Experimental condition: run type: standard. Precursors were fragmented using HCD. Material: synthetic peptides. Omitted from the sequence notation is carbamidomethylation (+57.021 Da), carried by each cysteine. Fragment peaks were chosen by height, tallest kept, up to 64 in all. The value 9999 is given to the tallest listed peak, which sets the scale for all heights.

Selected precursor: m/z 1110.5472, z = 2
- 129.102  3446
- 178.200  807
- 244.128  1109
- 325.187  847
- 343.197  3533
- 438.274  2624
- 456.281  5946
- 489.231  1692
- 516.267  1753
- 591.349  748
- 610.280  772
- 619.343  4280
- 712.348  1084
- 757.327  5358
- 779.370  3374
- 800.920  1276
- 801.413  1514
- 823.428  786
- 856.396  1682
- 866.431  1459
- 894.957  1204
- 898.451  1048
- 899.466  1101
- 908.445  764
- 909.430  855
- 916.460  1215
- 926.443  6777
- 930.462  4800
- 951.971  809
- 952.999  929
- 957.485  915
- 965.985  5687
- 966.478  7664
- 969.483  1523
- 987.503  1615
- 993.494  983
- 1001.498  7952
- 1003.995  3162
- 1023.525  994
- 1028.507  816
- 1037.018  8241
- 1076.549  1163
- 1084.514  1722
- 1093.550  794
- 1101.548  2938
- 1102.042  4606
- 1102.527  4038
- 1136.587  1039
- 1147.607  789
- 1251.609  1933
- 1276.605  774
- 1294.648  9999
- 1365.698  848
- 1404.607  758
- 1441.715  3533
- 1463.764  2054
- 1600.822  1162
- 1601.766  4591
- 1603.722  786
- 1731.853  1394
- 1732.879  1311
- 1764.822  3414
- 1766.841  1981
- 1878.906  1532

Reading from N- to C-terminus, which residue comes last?
It is glutamate (E).

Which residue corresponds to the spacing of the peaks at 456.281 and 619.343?
That is a gap of 163.062, so it matches tyrosine (Y) (residue mass 163.063).

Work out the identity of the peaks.
489.231 (y(5)), 757.327 (y(7) +HM), 856.396 (y(8) +V), 969.483 (y(9) +I), 1084.514 (y(10) +D), 1294.648 (y(12) +PL), 1441.715 (y(13) +F), 1601.766 (y(14) +C), 1764.822 (y(15) +Y), 343.197 (b(3) +VDK), 456.281 (b(4) +L), 619.343 (b(5) +Y), 779.370 (b(6) +C), 926.443 (b(7) +F), 1136.587 (b(9) +PL), 1251.609 (b(10) +D), 1463.764 (b(12) +IV), 1600.822 (b(13) +H), 800.920 (b(13)²⁺), 1731.853 (b(14) +M), 866.431 (b(14)²⁺), 930.462 (b(15)²⁺ +Q), 965.985 (b(16)²⁺ +A), 1001.498 (b(17)²⁺ +A), 1037.018 (b(18)²⁺ +A), 712.348 (y(13)-H2O²⁺), 325.187 (b(3)-H2O), 438.274 (b(4)-H2O), 908.445 (b(7)-H2O), 909.430 (b(7)-NH3), 1028.507 (b(18)-NH3²⁺), 591.349 (a(5)), 898.451 (a(7)), 1101.548 (parent-H2O²⁺), 1102.042 (parent-NH3²⁺), 244.128 (DK internal), 966.478 (b(16)²⁺ iso1)

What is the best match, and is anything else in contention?
VDKLYCFPLDIVHMQAAAE
Match probability: 99%

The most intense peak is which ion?
You are looking at y(12) at m/z 1294.648, which corresponds to the last 12 residues (PLDIVHMQAAAE), charge 1+.

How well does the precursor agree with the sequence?
The error is +2.0 ppm relative to the theoretical m/z of 1110.5450.